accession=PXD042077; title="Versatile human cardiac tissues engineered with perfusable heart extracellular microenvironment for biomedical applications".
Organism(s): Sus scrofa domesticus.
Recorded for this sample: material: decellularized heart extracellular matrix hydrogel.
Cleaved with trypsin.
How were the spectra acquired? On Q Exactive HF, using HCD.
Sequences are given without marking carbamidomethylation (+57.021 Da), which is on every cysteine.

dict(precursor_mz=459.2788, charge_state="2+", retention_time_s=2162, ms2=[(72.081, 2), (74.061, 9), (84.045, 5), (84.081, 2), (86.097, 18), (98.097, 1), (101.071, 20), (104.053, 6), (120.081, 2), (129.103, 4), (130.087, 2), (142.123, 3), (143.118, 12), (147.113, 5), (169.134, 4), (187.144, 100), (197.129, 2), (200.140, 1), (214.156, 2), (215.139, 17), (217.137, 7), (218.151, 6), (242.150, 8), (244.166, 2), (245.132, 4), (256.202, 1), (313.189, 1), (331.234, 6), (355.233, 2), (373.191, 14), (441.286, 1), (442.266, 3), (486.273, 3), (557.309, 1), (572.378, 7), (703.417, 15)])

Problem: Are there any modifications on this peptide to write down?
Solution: The answer is no.

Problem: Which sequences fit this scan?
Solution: TLMLQIAK
Confidence: firm

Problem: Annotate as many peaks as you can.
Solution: 147.113 y1; 218.151 y2; 331.234 y3; 572.378 y5; 703.417 y6; 215.139 b2; 129.103 y1-H2O; 130.087 y1-NH3; 200.140 y2-H2O; 442.266 y4-NH3; 197.129 b2-H2O; 74.061 a1; 187.144 a2; 214.156 int LQ-CO; 217.137 int LM-CO; 242.150 int LQ; 245.132 int LM; 313.189 int QIA; 355.233 int LQI; 373.191 int MLQ; 486.273 int LMLQ; 84.045 immonium Q-NH3; 84.081 immonium K-NH3; 86.097 immonium L/I; 101.071 immonium Q; 104.053 immonium M